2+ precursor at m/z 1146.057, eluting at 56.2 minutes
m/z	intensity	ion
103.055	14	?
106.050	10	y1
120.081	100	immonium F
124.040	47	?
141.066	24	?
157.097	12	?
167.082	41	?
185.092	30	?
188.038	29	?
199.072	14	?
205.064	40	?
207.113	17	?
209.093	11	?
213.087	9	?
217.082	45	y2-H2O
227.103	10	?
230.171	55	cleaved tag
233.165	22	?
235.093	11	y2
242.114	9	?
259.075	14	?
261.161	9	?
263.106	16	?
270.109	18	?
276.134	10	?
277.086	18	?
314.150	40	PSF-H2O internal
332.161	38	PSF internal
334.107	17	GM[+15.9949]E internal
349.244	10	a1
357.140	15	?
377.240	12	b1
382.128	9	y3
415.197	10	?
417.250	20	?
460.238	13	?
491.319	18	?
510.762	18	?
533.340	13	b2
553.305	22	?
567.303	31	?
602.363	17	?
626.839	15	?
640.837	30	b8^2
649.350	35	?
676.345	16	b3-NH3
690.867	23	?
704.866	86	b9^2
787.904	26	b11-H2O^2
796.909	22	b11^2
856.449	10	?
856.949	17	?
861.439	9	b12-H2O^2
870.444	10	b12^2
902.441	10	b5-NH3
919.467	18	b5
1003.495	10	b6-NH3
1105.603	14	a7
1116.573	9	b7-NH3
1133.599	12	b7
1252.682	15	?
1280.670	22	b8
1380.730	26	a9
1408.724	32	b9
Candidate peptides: {"[+229.1629]-FRC[+57.0215]PETLFQPSFIGM[+15.9949]ES": "99%"}
Modifications: a TMT 6/10/11-plex tag on the N-terminus, carbamidomethylation on C3 and oxidation on M15; Elemental formula: C100[13C]4H156N23[15N]O30S2; Theoretical neutral mass: 2290.0965 Da; Bond coverage: 11 of 16; Observed mass: 2290.099 Da; Cleavage: one end was not made by the enzyme; Order taken from the database: C3-E5, T6-L7, P10-S11, I13-G14

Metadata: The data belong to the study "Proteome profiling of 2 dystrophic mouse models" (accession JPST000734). Source species: Mus musculus. Sample details: strain: C57BL/6 background; material: tibialis anterior muscle; health: mixed: healthy and Duchenne muscular dystrophy models; time: 16 weeks of age; multiplexed genotypes: wild type, mdx, mdx52 (3 mice each); fraction: IEF fraction 53. Protease: trypsin. Instrument: Q Exactive; fragmentation: HCD.